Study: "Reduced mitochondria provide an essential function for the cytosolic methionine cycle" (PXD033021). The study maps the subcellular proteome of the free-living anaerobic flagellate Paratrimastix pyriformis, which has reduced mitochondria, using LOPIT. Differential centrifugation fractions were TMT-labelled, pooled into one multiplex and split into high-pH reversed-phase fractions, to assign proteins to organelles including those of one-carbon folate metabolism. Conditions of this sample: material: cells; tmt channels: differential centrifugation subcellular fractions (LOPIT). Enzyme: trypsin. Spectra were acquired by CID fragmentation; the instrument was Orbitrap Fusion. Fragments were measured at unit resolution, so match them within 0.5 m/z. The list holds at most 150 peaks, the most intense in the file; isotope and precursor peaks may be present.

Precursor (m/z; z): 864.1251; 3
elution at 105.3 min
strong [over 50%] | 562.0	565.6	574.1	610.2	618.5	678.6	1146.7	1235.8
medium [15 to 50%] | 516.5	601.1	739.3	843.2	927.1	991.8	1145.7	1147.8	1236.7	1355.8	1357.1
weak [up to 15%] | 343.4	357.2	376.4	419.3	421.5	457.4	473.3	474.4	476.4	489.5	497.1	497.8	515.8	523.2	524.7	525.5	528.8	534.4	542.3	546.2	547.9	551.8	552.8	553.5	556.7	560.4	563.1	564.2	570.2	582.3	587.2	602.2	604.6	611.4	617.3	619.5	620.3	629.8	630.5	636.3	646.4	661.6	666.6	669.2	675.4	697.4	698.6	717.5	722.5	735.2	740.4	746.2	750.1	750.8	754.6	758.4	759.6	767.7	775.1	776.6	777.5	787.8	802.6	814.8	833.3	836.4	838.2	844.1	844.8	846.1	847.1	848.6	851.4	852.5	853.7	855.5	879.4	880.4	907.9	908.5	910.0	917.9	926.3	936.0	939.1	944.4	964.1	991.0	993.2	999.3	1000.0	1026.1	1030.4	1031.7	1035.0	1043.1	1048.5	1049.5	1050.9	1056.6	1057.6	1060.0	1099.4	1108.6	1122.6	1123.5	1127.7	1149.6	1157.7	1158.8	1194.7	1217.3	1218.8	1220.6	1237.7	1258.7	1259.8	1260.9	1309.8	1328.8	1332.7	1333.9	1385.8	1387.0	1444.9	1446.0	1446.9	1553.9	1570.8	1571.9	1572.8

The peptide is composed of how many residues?
Number of residues: 19.

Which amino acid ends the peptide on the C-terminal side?
Lysine (K).

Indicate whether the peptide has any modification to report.
Yes, the peptide bears a TMT 6/10/11-plex tag on the N-terminus, oxidation on M18 and a TMT 6/10/11-plex tag on K19.

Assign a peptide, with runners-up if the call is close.
1) [+229.1629]-GVHIQDNEIPTTGFLESM[+15.9949]K[+229.1629], confident

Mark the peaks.
376.4 y1; 610.2 y3; 739.3 y4; 852.5 y5; 1056.6 y7; 1157.7 y8; 1258.7 y9; 1355.8 y10; 678.6 y10++; 879.4 b6; 1122.6 b8; 562.0 b8++; 1235.8 b9; 618.5 b9++; 1332.7 b10; 991.0 b16++; 523.2 y2 or b3; 1035.0 y16++ or b17++; 740.4 y4 M+1; 853.7 y5 M+1; 1236.7 b9 M+1; 1333.9 b10 M+1

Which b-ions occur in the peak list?
b6, b8, b9, b10 and b16.